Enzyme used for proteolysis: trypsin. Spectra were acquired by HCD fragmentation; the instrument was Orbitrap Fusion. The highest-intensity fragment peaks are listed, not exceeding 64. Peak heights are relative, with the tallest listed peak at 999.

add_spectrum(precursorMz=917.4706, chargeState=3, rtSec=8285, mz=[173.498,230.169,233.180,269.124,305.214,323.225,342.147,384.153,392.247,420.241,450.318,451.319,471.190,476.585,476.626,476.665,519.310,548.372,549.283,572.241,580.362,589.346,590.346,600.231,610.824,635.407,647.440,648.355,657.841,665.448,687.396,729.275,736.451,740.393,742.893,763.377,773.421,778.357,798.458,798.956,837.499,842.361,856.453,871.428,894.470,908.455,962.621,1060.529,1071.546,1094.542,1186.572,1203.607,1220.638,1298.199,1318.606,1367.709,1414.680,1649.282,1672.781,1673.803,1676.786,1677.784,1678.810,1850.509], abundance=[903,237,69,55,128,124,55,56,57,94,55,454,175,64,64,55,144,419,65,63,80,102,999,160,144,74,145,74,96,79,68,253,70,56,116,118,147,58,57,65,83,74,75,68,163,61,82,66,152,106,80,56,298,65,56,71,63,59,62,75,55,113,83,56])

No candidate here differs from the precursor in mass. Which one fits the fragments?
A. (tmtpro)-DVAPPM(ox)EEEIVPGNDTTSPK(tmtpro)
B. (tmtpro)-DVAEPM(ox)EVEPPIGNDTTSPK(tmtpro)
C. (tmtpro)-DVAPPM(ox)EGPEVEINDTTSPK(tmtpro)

Best fit: A

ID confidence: 0.99
Peak annotations: 269.124 = int. PGN, 305.214 = whole tag, 342.147 = int. PPM(ox), 384.153 = int. PGND, 392.247 = a1, 420.241 = b1, 451.319 = y1, 471.190 = int. PPM(ox)E, 519.310 = b2, 548.372 = y2, 590.346 = b3, 600.231 = int. PPM(ox)EE, 610.824 = y9 2+, 635.407 = y3, 687.396 = b4, 729.275 = int. PPM(ox)EEE, 736.451 = y4, 837.499 = y5, 1060.529 = b7, 1203.607 = y9-NH3, 1220.638 = y9, 1318.606 = b9